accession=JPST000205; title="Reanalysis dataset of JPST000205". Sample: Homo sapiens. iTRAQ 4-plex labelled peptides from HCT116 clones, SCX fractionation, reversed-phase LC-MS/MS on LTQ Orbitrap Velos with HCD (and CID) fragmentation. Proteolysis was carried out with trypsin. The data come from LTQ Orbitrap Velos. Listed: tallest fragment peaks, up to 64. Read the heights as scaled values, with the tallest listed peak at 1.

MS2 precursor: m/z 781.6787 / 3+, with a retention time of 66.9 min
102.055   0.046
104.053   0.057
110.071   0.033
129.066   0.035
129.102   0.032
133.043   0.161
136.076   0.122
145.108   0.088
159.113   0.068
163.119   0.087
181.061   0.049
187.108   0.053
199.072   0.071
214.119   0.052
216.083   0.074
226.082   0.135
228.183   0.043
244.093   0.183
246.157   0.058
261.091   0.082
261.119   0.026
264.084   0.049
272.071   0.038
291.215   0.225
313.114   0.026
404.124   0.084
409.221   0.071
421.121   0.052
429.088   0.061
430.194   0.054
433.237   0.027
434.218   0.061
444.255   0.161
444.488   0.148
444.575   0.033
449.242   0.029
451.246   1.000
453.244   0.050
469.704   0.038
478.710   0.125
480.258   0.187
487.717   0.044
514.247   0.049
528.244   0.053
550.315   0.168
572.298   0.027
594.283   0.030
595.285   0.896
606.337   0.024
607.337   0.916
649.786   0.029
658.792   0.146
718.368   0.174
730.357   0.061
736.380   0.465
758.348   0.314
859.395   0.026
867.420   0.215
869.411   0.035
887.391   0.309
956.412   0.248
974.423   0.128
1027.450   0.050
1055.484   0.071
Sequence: (itraq4)-TYADYESVNEC(cam)MEGVC(cam)K(itraq4) [near certain]
Molecular formula: C92[13C]6H151N23[15N]2O35S3; Monoisotopic mass: 2342.0109 Da; Error: +1.5 ppm; Explained intensity: 81%; Neutral mass: 2342.014 Da
Annotation: E immonium 102.055 | M immonium 104.053 | C(cam) immonium 133.043 | Y immonium 136.076 | intact tag 145.108 | internal-SV-28 159.113 | internal-SV 187.108 | internal-VN 214.119 | internal-NE-18 226.082 | internal-NE 244.093 | b1 246.157 | internal-ME 261.091 | y1 291.215 | internal-NEC(cam) 404.124 | b2 409.221 | internal-EC(cam)M 421.121 | internal-ESVN 430.194 | y2-18 433.237 | y6(2+) 434.218 | y2 451.246 | b3 480.258 | y3 550.315 | b4 595.285 | y4 607.337 | y5-18 718.368 | a5 730.357 | y5 736.380 | b5 758.348 | a6 859.395 | y6 867.420 | b6 887.391 | b7-18 956.412 | b7 974.423 | y7 1027.450 | b8-18 1055.484